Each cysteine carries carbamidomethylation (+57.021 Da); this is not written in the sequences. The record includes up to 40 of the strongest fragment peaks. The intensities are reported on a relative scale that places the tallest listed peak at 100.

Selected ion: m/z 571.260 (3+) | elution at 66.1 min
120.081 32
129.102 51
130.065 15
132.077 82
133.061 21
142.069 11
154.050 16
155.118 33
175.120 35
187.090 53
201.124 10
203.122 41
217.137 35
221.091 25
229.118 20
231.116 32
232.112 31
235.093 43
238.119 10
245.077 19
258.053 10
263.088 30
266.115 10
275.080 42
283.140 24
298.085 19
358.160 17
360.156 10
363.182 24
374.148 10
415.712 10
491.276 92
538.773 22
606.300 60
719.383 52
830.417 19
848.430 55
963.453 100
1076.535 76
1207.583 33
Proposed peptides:
#1 NCVMMLDEIDKMGR, probability 0.99
Modifications: only the fixed ones
Chemical formula: C68H118N20O23S4
Calculated mass: 1710.7562 Da
Intensity explained: 65%
Bond coverage: 11 of 13
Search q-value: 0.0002
Order not shown by the fragments: N1-C2, M12-G13
Explained peaks: 175.120 = y1, 201.124 = internal LD-CO, 203.122 = internal VM-CO, 229.118 = internal LD, 231.116 = internal VM, 235.093 = internal MM-CO, 245.077 = internal DE, 258.053 = b2-NH3, 263.088 = internal MM, 275.080 = b2, 358.160 = internal LDE, 360.156 = internal MLD, 363.182 = y3, 374.148 = b3, 415.712 = y7-H2O++, 491.276 = y4, 538.773 = y9++, 606.300 = y5, 719.383 = y6, 830.417 = y7-H2O, 848.430 = y7, 963.453 = y8, 1076.535 = y9, 1207.583 = y10

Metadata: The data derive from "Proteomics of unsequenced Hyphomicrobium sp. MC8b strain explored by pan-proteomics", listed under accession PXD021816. Taxonomy: Hyphomicrobium sp. MC8b. Sample details: strain: MC8b; material: cells; medium: mineral minimal medium; time: exponential phase; genome: PRJEB40967. The peptides result from digestion with trypsin. The spectra were recorded on Q Exactive HF.